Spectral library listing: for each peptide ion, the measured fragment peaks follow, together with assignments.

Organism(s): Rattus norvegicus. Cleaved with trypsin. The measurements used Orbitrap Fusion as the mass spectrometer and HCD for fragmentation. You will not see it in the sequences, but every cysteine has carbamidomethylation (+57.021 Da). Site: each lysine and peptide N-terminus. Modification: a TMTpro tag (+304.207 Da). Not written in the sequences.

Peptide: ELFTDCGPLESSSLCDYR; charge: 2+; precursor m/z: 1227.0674
136.076 3 Imm-Y
138.055 2
158.092 5 y1-17
173.497 3
173.502 9
175.119 13 y1
183.149 4
187.108 3
206.092 3
230.170 13
233.180 6
276.065 2 int. DC
305.214 11 cleaved tag
320.172 3 y2-18
321.156 7 y2-17
338.182 100 y2
406.262 13 a1
434.257 58 b1
436.183 2 y3-17
437.149 2
451.321 4
453.209 3 y3
467.241 4
519.346 7 a2
547.341 28 b2
558.294 5
567.299 5
596.213 3 y4-17
607.827 5
613.239 4 y4
652.352 4
666.414 8 a3
694.409 19 b3
716.872 6
726.323 2 y5
767.461 3 a4
795.456 6 b4
813.354 4 y6
892.472 2 b5-18
900.388 4 y7
901.389 5
910.483 21 b5
933.470 3
987.419 18 y8
1042.516 3 a6
1046.557 2
1070.514 5 b6
1116.460 4 y9
1127.534 8 b7
1212.553 2
1218.564 8 precursor-17^2
1326.597 3 y11
1327.601 3 y11 isotope
1338.677 2
1383.618 5 y12
1384.623 6 y12 isotope
1466.711 3 b10
1467.722 3 b10 isotope
1527.630 3
1543.650 9 y13
1544.651 18
1659.688 3
1760.733 4
1907.794 4
P(correct): 0.99

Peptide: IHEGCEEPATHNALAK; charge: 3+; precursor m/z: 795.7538
173.498 9
230.170 27
233.180 13
239.114 18 int. TH
252.109 24 int. HN
252.134 9 int. PAT-18
267.109 12 int. HE
270.145 10 int. PAT
278.182 10 b2^2
305.136 9
305.215 30 cleaved tag
323.147 8 int. HNA
342.704 11 b3^2
353.157 10 int. THN
371.214 9 b4^2
388.288 10
390.304 36 a1
418.299 67 b1
424.195 9 int. ATHN
436.309 8
437.232 24
451.230 18 b5^2
451.320 78 y1
470.246 9
479.294 18 y6^2
501.754 14
515.751 41 b6^2
521.247 7 int. PATHN
522.357 100 y2
527.363 9 a2
555.358 39 b2
566.275 12
571.267 9 b7-18^2
580.273 85 b7^2
592.284 8 int. PATHNA
613.203 7
613.863 16 y9^2
628.799 36 b8^2
635.441 65 y3
664.318 18 b9^2
684.400 25 b3
705.836 21 b10-18^2
706.478 54 y4
715.864 13
716.367 17
741.421 14 b4
742.246 21
769.372 10
774.366 10 b11-18^2
783.370 11 b11^2
790.080 11 precursor-17^3
820.521 47 y5
840.392 34 b12^2
873.457 8
875.910 19 b13^2
957.579 15 y6
984.483 10 y15^2
1030.494 25 b6
1115.063 9
1131.541 15 a7
1159.537 53 b7
1226.716 12 y9
1327.629 10 b9
1410.665 13 b10-18
P(correct): 0.99

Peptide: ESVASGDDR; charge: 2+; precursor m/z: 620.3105
157.108 2 y1-18
158.056 3
158.092 8 y1-17
173.499 2
175.119 68 y1
230.114 1
230.170 7
232.177 2
233.180 2
255.109 3
260.088 2 int. SGD
272.135 1 y2-18
273.119 9 y2-17
290.146 100 y2
305.215 4 cleaved tag
331.125 2 int. ASGD
370.136 1
375.115 2 int. SGDD
387.162 2 y3-18
388.147 3 y3-17
405.173 2 y3
406.262 4 a1
427.157 1
434.257 13 b1
445.168 3 y4-17
446.152 2
451.320 1
462.194 3 y4
493.294 1 a2
503.279 1 b2-18
521.289 12 b2
532.200 3 y5-17
549.226 4 y5
588.298 4
592.363 5 a3
602.347 2 b3-18
603.237 3 y6-17
611.305 3 precursor-18^2
691.395 9 b4
719.332 3 y7
778.427 3 b5
788.353 1 y8-18
806.364 14 y8
835.448 1 b6
935.408 2
950.475 14 b7
992.429 1
1007.441 2
1010.450 3
1015.450 2
1018.461 1
1060.466 1
1061.454 4
1064.468 2
1065.500 2 b8
1066.472 4
1067.474 6
1078.478 13
1079.478 24
1082.488 18
1083.492 20
1084.495 26
1110.481 2
1112.490 2
P(correct): 0.99

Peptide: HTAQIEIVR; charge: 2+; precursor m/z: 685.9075
158.092 9 y1-17
173.497 6
173.502 5
175.119 61 y1
230.170 20
233.180 8
243.134 6
257.161 13 y2-17
274.187 8 y2
305.214 21 cleaved tag
307.683 6
321.156 6
338.182 31
350.200 17
357.715 9
371.712 56 b4^2
387.272 30 y3
405.279 5
414.257 8
414.279 19 a1
428.254 21 b5^2
433.273 19
442.274 28 b1
451.320 8
483.770 4 b6-18^2
492.776 45 b6^2
516.314 7 y4
543.278 5
543.322 10 b2
564.314 5
614.358 15 b3
629.399 6 y5
656.362 4
676.903 9 precursor-18^2
681.356 6
691.359 9
742.417 19 b4
757.457 8 y6
804.442 5
806.458 6
807.462 8
810.400 6
828.495 20 y7
855.502 8 b5
929.542 32 y8
938.501 6
984.545 17 b6
1041.579 4
1066.601 12
1138.635 6
1141.645 14
1192.651 8
1196.666 8
1198.668 12
1209.673 50
1210.573 10
1210.672 74
1211.573 16
1213.683 51
1214.581 7
1214.684 71
1215.586 8
1215.691 100
1216.593 18
P(correct): 0.99

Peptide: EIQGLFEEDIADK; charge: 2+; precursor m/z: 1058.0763
120.081 5 Imm-F
173.149 3
173.501 11
176.160 2
179.170 3
230.170 33
232.177 4
233.180 12
248.194 2
277.118 5 int. FE
299.171 6 int. IQG
305.214 34 cleaved tag
388.288 12
401.218 2
406.160 2 int. FEE
406.262 21 a1
408.221 2
429.214 2
433.254 4
434.257 100 b1
446.240 2 int. QGLF
450.317 4
451.320 79 y1
519.346 10 a2
521.188 3 int. FEED
547.341 40 b2
548.372 2
564.367 3
566.347 28 y2
637.384 37 y3
647.405 9 a3
675.399 35 b3
704.426 2 a4
732.421 32 b4
750.468 26 y4
800.483 2
817.510 15 a5
845.505 30 b5
865.495 11 y5
964.578 7 a6
976.527 2 y6-18
992.573 21 b6
994.537 10 y6
1049.072 5 precursor-18^2
1093.621 2 a7
1105.570 3 y7-18
1121.616 12 b7
1123.579 8 y7
1209.576 2
1250.658 6 b8
1270.649 11 y8
1365.685 21 b9
1440.753 8 y10
1478.768 7 b10
1549.807 4 b11
1550.805 4 y11-18
1551.787 3 y11-17
1664.834 4 b12
1681.892 3 y12
1885.989 3
1943.011 2
1954.010 5
1958.023 4
1959.022 8
P(correct): 0.99

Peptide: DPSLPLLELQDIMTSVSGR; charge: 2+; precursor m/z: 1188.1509
158.092 2 y1-17
173.499 21
173.503 2
175.119 3 y1
183.149 2 int. LP-28
209.281 2
211.144 4 int. LP
230.170 7
232.177 3
233.180 3
243.133 2 int. LE
244.092 3 int. QD
248.194 2
280.165 2
305.214 7 cleaved tag
319.172 5 y3
322.241 2
324.228 3 int. LPL
348.256 5
357.177 2 int. LQD
359.618 2
407.736 2
418.241 2 y4
419.238 3
420.241 100 b1
451.320 2
453.270 6 int. PLLE
505.273 4 y5
566.354 2 int. PLLEL
576.332 3 a3
578.859 2
586.315 4 b3-18
604.325 20 b3
606.320 3 y6
689.415 15 a4
699.398 4 b4-18
717.410 20 b4
737.360 5 y7
763.925 2
775.491 2
809.438 2
850.444 20 y8
851.328 2
913.199 2
927.547 4 b6
965.469 3 y9
1040.630 4 b7
1093.534 2 y10
1169.666 2 b8
1179.637 5 precursor-17^2
1206.612 8 y11
1335.657 3 y12
1336.658 5 y12 isotope
1448.738 2 y13
1449.740 4
1550.109 2
1589.333 2
1608.836 2
1641.863 3 y15-17
1647.868 2
1658.875 8 y15
1659.878 17
1956.044 4 y18
1957.045 28
P(correct): 0.90